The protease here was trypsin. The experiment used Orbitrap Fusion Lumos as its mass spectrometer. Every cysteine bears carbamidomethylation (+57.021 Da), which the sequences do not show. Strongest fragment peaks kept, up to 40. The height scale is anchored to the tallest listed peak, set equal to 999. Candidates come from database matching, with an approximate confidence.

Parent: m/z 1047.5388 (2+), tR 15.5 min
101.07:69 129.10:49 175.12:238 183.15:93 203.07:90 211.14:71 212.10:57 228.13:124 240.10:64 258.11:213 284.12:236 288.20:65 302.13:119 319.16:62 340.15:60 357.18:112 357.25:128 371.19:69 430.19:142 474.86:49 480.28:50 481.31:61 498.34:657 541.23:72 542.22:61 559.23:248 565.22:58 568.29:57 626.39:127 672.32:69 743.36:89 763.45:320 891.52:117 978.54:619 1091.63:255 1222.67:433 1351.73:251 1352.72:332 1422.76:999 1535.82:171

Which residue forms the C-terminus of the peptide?
Residue: arginine (R).

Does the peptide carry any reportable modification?
No.

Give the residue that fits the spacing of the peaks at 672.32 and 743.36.
The observed gap, 71.04, agrees with the residue mass of alanine (A), 71.04.

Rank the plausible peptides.
DSVQEIAEMLSQHQPIIR
Confidence: 99%

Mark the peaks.
101.07 = Imm-Q; 175.12 = y1; 183.15 = internal PI-CO; 203.07 = b2; 211.14 = internal PI; 228.13 = internal VQ; 240.10 = internal QE-H2O; 258.11 = internal QE; 284.12 = b3-H2O; 288.20 = y2; 302.13 = b3; 357.18 = internal VQE; 371.19 = internal QEI; 430.19 = b4; 481.31 = y4-NH3; 498.34 = y4; 541.23 = b5-H2O; 542.22 = b5-NH3; 559.23 = b5; 626.39 = y5; 672.32 = b6; 743.36 = b7; 763.45 = y6; 891.52 = y7; 978.54 = y8; 1091.63 = y9; 1222.67 = y10; 1351.73 = y11; 1422.76 = y12; 1535.82 = y13